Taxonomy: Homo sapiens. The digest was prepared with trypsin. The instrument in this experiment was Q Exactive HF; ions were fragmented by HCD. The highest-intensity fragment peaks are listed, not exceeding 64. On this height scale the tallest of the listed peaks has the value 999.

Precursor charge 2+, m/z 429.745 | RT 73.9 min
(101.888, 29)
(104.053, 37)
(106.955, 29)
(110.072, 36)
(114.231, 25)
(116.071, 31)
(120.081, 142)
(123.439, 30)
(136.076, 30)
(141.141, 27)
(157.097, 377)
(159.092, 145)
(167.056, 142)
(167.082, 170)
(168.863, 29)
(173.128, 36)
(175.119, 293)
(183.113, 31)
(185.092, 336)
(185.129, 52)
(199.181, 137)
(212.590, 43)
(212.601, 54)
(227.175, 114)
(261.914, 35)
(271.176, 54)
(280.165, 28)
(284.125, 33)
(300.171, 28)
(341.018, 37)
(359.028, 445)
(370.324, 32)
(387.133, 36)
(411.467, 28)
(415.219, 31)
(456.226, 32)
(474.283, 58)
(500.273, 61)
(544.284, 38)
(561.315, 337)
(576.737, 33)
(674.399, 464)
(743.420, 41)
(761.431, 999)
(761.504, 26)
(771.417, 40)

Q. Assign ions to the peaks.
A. 761.431 y_6; 674.399 y_5; 157.097 a_2; 561.315 y_4; 185.092 b_2; 175.119 y_1; 167.082 b_2-H2O; 159.092 imm W; 474.283 y_3; 271.176 y_2-NH3; 743.420 y_6-H2O; 544.284 y_4-NH3; 300.171 internal WL; 280.165 b_3-H2O

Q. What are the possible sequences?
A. PSLSWLR (99%)

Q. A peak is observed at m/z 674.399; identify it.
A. m/z 674.399 is labelled y_5, which refers to the last 5 residues (LSWLR), charge 1+.